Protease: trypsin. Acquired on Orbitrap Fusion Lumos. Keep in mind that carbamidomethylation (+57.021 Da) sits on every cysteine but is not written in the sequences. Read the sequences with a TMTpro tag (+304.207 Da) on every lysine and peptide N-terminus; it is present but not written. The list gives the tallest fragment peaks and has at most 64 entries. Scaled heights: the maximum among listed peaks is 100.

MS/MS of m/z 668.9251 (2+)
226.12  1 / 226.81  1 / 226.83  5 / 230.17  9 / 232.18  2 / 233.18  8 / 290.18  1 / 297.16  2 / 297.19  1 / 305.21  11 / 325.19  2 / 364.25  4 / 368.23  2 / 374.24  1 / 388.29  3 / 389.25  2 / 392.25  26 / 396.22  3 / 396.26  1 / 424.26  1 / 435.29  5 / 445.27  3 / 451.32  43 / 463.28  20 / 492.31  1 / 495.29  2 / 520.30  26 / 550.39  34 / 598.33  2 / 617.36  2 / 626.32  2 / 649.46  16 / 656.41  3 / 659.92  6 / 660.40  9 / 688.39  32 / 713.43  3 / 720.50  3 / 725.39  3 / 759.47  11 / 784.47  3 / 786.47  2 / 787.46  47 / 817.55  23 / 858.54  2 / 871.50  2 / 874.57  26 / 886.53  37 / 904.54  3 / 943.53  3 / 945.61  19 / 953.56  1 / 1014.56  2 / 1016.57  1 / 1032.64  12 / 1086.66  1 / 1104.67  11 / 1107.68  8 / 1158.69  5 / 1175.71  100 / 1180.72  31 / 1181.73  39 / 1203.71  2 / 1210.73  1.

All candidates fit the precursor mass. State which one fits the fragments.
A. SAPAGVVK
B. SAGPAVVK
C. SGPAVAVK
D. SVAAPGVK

SAGPAVVK (B).

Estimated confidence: secure
Explained peaks: 787.46 is b6; 451.32 is y1; 886.53 is b7; 550.39 is y2; 688.39 is b5; 392.25 is b1; 874.57 is y6; 520.30 is b3; 817.55 is y5; 463.28 is b2; 945.61 is y7; 649.46 is y3; 759.47 is a6; 305.21 is whole tag; 660.40 is a5; 659.92 is prec-H2O 2+; 435.29 is a2; 364.25 is a1; 445.27 is b2-H2O; 858.54 is a7; 617.36 is b4; 325.19 is GPAV internal; 297.16 is AGPA internal; 492.31 is a3; 226.12 is AGP internal